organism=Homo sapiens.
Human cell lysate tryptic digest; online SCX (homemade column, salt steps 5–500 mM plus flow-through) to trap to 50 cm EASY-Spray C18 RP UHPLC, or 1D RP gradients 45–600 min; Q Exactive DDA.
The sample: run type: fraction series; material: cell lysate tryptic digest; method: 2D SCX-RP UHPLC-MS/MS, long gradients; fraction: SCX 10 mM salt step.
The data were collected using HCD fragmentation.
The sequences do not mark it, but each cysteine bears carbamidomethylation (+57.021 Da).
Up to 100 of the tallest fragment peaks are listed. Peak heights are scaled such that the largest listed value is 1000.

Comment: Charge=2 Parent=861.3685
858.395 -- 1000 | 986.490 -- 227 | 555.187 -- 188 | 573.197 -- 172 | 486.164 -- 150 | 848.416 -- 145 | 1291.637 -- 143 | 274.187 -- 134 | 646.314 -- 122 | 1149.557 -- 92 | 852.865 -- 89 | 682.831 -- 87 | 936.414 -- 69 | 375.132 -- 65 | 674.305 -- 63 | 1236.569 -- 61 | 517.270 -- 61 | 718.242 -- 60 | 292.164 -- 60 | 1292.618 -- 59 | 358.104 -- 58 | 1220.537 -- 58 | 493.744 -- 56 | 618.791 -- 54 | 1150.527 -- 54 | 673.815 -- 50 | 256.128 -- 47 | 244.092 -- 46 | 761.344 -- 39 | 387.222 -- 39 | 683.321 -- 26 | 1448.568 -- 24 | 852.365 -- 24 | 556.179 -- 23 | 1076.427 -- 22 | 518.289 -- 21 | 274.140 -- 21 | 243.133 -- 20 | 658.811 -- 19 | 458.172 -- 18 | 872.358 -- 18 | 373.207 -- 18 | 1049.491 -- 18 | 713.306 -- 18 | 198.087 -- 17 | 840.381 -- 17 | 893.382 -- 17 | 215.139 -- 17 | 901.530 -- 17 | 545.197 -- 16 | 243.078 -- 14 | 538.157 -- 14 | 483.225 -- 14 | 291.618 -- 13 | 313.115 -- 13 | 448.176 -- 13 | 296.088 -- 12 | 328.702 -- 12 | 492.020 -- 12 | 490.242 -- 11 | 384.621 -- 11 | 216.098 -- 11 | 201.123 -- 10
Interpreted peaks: 274.187 y2 | 517.270 y4 | 646.314 y5 | 761.344 y6 | 858.395 y7 | 986.490 y8 | 493.744 y8++ | 1149.557 y9 | 1236.569 y10 | 618.791 y10++ | 682.831 y11++ | 243.078 b2 | 358.104 b3 | 486.164 b4 | 573.197 b5 | 1076.427 b9 | 1448.568 b12 | 840.381 y7-H2O | 673.815 y11-H2O++ | 674.305 y11-NH3++ | 555.187 b5-H2O | 556.179 b5-NH3 | 718.242 b6-H2O | 458.172 a4 | 852.365 precursor-H2O++ | 852.865 precursor-NH3++ | 198.087 internal-QS-H2O | 216.098 internal-QS | 244.092 internal-DQ | 292.164 internal-YK | 375.132 internal-MDQ
What it could be:
1. [-17.0265]-QMDQSYKPDENEVR, probable
PTMs: cyclisation to pyroglutamate on the N-terminus | Monoisotopic mass: 1720.7363 Da | Precursor error: -8.0 ppm | Bond coverage: 10 of 13 | Organism: Homo sapiens